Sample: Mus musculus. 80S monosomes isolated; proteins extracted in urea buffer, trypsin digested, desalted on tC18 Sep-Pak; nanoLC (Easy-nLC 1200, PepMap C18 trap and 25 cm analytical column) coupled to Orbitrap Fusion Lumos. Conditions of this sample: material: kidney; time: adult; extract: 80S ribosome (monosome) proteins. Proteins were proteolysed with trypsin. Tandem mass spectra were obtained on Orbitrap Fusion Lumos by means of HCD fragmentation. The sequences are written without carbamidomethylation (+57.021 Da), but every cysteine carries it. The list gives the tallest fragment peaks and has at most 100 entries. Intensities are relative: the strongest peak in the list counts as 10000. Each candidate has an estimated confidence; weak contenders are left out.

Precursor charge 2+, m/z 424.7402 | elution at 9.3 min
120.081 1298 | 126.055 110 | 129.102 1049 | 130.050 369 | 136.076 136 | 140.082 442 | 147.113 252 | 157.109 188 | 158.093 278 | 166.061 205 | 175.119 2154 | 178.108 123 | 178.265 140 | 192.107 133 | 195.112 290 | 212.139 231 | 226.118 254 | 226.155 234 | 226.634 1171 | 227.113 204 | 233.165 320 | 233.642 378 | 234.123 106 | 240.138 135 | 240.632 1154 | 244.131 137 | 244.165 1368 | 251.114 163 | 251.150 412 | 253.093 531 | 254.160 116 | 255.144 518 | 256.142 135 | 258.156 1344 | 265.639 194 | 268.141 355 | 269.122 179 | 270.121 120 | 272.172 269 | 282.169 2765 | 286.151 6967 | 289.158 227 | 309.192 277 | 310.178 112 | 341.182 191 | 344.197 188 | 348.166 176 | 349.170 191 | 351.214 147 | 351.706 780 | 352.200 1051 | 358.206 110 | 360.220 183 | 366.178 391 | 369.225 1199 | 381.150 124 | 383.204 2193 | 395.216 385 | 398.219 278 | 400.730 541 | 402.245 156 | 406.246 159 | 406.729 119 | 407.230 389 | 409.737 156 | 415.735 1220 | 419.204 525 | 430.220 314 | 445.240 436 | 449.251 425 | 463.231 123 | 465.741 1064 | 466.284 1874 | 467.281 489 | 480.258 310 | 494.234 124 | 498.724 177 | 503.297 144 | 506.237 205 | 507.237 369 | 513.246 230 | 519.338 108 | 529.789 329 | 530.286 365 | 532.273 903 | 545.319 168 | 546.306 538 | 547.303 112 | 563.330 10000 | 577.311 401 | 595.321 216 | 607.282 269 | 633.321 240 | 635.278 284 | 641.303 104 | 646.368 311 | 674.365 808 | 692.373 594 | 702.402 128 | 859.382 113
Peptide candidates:
1) RFVSSPR	70%
2) anything else	30%
Peak annotations:
y1: 175.119
y2: 272.172
y6: 692.373
b5: 577.311
b5(2+): 289.158
b6: 674.365
y1-18: 157.109
y1-17: 158.093
y2-18: 254.160
y2-17: 255.144
a6: 646.368
precursor-18(2+): 415.735
imm(F): 120.081